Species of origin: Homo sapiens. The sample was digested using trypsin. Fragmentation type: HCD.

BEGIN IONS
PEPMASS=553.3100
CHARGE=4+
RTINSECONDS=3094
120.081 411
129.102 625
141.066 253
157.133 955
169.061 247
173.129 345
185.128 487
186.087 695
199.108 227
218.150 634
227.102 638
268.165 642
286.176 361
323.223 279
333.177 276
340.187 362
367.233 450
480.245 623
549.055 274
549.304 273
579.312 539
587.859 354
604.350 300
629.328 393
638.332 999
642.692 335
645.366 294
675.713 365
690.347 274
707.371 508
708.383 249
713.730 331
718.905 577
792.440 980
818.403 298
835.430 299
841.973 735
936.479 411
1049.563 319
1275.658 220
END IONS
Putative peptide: ANVDKVFFDLMREIRTKK (99%)
Modified residues: none
Elemental formula: C99H164N28O27S
Theoretical neutral mass: 2209.2041 Da
Precursor error: +3.1 ppm
Cleavages seen: 10 of 17
From protein: Ras-related protein Ral-B (RALB, P11234)
Position in protein: 163-180
Protein's organism: Homo sapiens
Stretches of unproven order: L10-E13, I14-K18
Peak identities:
120.081 Imm-F
129.102 y1-H2O+
169.061 b2-NH3+
186.087 b2+
323.223 y5++
549.055 prec-NH3++++
549.304 prec-NH3++++ isotope
587.859 y9++
604.350 y14+++
642.692 y15+++
645.366 y10++
675.713 y16+++
713.730 y17+++
718.905 y11++
792.440 y12++
841.973 y13++